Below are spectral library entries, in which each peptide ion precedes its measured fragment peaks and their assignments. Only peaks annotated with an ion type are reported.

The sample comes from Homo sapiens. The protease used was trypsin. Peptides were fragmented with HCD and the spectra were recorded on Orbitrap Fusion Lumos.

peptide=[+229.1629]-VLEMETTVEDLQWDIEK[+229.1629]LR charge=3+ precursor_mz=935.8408
159.091,14 "imm. W"
175.118,35 "y1"
230.170,100 "cleaved tag"
243.134,12 "int. LE"
288.203,12 "y2"
301.243,36 "a1"
323.234,19 "y3^2"
329.238,51 "b1"
442.323,28 "b2"
444.298,63 "y5^2"
571.365,52 "b3"
594.851,12 "y7^2"
595.349,17 "y7^2 M+1"
702.406,34 "b4"
715.422,50 "y9^2"
715.922,58 "y9^2 M+1"
772.944,11 "y10^2"
773.439,18 "y10^2 M+1"
774.506,10 "y4"
831.447,49 "b5"
837.465,13 "y11^2"
887.585,27 "y5"
914.491,12 "b6-18"
932.494,28 "b6"
1002.612,35 "y6"
1015.532,26 "b7-18"
1016.539,27 "b7-18 M+1"
1033.541,28 "b7"
1114.610,11 "b8-18"
1188.688,35 "y7"
1299.723,12 "y8-17"
1376.675,21 "b10"
1377.683,33 "b10 M+1"
Estimated confidence: 0.99

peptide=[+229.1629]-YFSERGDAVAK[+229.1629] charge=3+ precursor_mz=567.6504
120.080,7 "imm. F"
230.170,74 "cleaved tag"
365.239,8 "a1"
376.276,43 "y1"
393.234,16 "b1"
430.286,6 "y2-17"
447.313,69 "y2"
456.744,15 "b5^2"
473.290,15 "y7^2"
476.740,5 "b6-17^2"
540.302,17 "b2"
542.767,100 "b7^2"
546.381,27 "y3"
578.286,10 "b8^2"
581.326,5 "y9^2"
617.419,56 "y4"
627.335,15 "b3"
627.820,8 "b9^2"
654.861,22 "y10^2"
728.379,6 "a4"
732.448,6 "y5"
756.375,26 "b4"
789.466,21 "y6"
895.445,7 "b5-17"
952.468,6 "b6-17"
1067.499,24 "b7-17"
1138.538,16 "b8-17"
Estimated confidence: 0.99

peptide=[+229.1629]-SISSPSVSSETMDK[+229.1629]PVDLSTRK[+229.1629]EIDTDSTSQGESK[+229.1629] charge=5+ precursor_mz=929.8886
230.170,59 "cleaved tag"
317.203,17 "b1"
376.276,28 "y1"
430.285,10 "b2"
463.307,60 "y2"
517.322,21 "b3"
592.350,21 "y3"
604.351,41 "b4"
649.372,100 "y4"
760.408,17 "y5-17"
777.425,26 "y5"
788.435,27 "b6"
814.094,29 "y18^3"
864.463,30 "y6"
887.503,14 "b7"
926.300,11 "precursor-18^5"
926.486,29 "precursor-17^5"
926.686,43 "precursor-17^5 M+1"
926.891,27 "precursor-17^5 M+2"
947.991,12 "b14^2"
1052.532,18 "y8"
1061.566,10 "b9"
1075.240,17 "y23^3"
1103.567,39 "b17^2"
Estimated confidence: 0.99

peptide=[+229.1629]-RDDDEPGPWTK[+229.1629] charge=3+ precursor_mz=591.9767
155.082,3 "int. PG"
159.092,4 "imm. W"
230.170,26 "cleaved tag"
251.153,7 "b2^2"
256.145,7 "int. PW-28"
284.139,6 "int. PW"
308.667,33 "b3^2"
357.174,3 "b4-18^2"
366.180,100 "b4^2"
371.727,5 "y4-18^2"
376.276,28 "y1"
380.732,16 "y4^2"
386.270,3 "b1"
430.702,35 "b5^2"
457.769,6 "y6^2"
477.324,59 "y2"
479.227,12 "b6^2"
507.739,18 "b7^2"
556.265,9 "b8^2"
585.972,4 "precursor-18^3"
599.301,3 "b3-17"
616.325,7 "b3"
645.387,2 "y3-18"
649.304,3 "b9^2"
663.402,30 "y3"
713.340,2 "b4-18"
714.325,11 "b4-17"
731.352,27 "b4"
760.453,24 "y4"
817.476,24 "y5"
832.398,5 "a5"
843.366,12 "b5-17"
860.393,18 "b5"
914.528,22 "y6"
997.444,7 "b7-17"
1014.467,21 "b7"
1025.562,9 "y7-18"
1043.573,6 "y7"
1158.607,3 "y8"
Estimated confidence: 0.99

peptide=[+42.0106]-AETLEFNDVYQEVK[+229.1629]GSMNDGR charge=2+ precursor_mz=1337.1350
114.055,11 "b1"
175.118,10 "y1"
187.144,8 "int. TL-28"
215.139,6 "int. TL"
230.170,25 "cleaved tag"
232.140,100 "y2"
243.097,16 "b2"
243.134,7 "int. LE"
316.150,8 "a3"
326.135,71 "b3-18"
344.146,65 "b3"
344.184,8 "int. ETL"
347.168,7 "y3"
377.146,6 "int. FND"
439.219,63 "b4-18"
444.186,5 "y4-17"
457.229,41 "b4"
461.209,8 "y4"
568.261,6 "b5-18"
586.272,37 "b5"
592.252,9 "y5"
679.286,9 "y6"
719.283,5 "y7-17"
733.341,8 "b6"
736.305,37 "y7"
806.903,13 "y12^2"
807.402,17 "y12^2 M+1"
847.924,6 "y13-17^2"
856.435,39 "y13^2"
856.938,60 "y13^2 M+1"
970.974,5 "y15^2"
971.472,7 "y15^2 M+1"
1044.501,15 "y16^2"
1045.003,29 "y16^2 M+1"
1076.543,6 "y8-17"
1093.560,27 "y8"
1192.627,17 "y9"
1304.649,5 "y10-17"
1321.666,10 "y10"
1328.628,34 "precursor-17^2"
1449.715,9 "y11"
1612.800,10 "y12"
1613.794,14 "y12 M+1"
Estimated confidence: 0.99